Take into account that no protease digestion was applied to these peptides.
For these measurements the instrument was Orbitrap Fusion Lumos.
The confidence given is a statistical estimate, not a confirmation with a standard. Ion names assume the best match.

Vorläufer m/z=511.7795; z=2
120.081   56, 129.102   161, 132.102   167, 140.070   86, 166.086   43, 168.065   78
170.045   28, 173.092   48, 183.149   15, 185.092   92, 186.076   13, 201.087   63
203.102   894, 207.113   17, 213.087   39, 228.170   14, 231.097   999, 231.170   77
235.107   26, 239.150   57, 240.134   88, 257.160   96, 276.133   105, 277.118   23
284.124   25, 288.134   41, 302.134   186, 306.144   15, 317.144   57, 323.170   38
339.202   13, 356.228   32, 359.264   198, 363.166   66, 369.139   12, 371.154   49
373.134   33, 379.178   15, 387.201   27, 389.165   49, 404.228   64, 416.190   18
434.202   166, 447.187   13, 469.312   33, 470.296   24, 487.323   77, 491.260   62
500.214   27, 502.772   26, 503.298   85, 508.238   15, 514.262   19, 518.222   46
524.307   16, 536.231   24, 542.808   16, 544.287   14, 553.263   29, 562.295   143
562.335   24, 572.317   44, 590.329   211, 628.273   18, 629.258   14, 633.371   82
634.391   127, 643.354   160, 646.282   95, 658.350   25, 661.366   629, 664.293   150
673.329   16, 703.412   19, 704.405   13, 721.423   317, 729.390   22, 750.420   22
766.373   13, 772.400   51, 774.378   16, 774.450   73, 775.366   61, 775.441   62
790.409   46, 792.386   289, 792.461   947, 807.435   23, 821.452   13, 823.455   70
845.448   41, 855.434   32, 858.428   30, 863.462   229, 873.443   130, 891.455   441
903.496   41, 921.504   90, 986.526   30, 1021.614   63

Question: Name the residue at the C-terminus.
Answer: Leucine or isoleucine (L/I)

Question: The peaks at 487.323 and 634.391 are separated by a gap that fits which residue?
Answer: For a gap of 147.068, the match is phenylalanine (F), with residue mass 147.068.

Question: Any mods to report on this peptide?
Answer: No, none to report.

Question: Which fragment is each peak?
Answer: 132.102 y1 +I, 231.170 y2 +V, 359.264 y3 +K, 487.323 y4 +Q, 634.391 y5 +F, 721.423 y6 +S, 792.461 y7 +A, 921.504 y8 +E, 231.097 b2 +TE, 302.134 b3 +A, 389.165 b4 +S, 536.231 b5 +F, 664.293 b6 +Q, 792.386 b7 +K, 891.455 b8 +V, 469.312 y4-H2O, 470.296 y4-NH3, 703.412 y6-H2O, 774.450 y7-H2O, 775.441 y7-NH3, 903.496 y8-H2O, 213.087 b2-H2O, 284.124 b3-H2O, 371.154 b4-H2O, 518.222 b5-H2O, 646.282 b6-H2O, 774.378 b7-H2O, 775.366 b7-NH3, 873.443 b8-H2O, 203.102 a2, 508.238 a5, 863.462 a8, 502.772 precursor-H2O 2+, 173.092 int. EA-CO, 201.087 int. EA, 207.113 int. SF-CO, 228.170 int. KV, 235.107 int. SF, 257.160 int. QK, 276.133 int. FQ, 288.134 int. ASF-H2O, 306.144 int. ASF, 356.228 int. QKV, 363.166 int. SFQ, 404.228 int. FQK, 434.202 int. ASFQ, 491.260 int. SFQK, 503.298 int. FQKV, 120.081 immonium F

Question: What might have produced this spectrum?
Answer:
* TEASFQKVI (almost certain)

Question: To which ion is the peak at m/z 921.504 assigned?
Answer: The peak at m/z 921.504 is the ion y8, which here means the last 8 residues (EASFQKVI), charge 1+.

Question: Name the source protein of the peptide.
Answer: Zinc finger protein 267 (ZNF267, Q14586), residues 91 to 99.